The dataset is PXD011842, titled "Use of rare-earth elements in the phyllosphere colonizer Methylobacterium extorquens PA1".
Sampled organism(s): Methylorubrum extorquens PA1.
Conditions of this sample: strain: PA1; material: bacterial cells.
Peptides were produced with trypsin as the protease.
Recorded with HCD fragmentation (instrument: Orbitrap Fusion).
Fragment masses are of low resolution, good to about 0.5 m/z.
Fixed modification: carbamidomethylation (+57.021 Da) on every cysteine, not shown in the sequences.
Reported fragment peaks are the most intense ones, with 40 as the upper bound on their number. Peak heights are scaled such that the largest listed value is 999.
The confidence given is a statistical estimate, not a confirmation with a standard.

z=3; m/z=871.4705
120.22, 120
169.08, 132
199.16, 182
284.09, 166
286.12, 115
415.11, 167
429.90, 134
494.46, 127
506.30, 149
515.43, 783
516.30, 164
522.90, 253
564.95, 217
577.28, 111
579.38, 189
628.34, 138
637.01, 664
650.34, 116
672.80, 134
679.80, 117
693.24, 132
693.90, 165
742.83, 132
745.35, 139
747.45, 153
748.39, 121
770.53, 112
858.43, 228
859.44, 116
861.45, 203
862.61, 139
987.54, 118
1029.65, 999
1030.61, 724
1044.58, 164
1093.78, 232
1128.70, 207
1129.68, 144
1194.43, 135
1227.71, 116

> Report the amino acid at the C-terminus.
Arginine, written R.

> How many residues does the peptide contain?
The peptide has 26 residues.

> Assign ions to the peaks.
y5 515.43
y9 861.45
y11 1029.65
y12 1128.70
y12^2 564.95
y13 1227.71
b4 506.30
b5 577.28
b7 745.35
b8 858.43
b8^2 429.90
b9 987.54
b9^2 494.46
b10 1044.58
b10^2 522.90
b11^2 579.38
b12^2 637.01
b13^2 693.24
b14^2 742.83
y5 isotope 516.30
b8 isotope 859.44
y9 isotope 862.61
y11 isotope 1030.61

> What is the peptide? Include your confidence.
YRADAPALEGIDLVVPAGSTTALVGR
Estimated probability: 0.99

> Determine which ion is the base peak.
The peak at m/z 1029.65 is the ion y11, which here means the last 11 residues (PAGSTTALVGR), charge 1+.

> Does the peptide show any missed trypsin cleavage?
Yes: after R2 (1 in all).

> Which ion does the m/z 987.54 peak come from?
Ion b9 is the peak at m/z 987.54: the first 9 residues (YRADAPALE), charge 1+.

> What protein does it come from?
ABC transporter ATP-binding protein (KEC54_16065, A0AAX3W9B8), residues 356 to 381.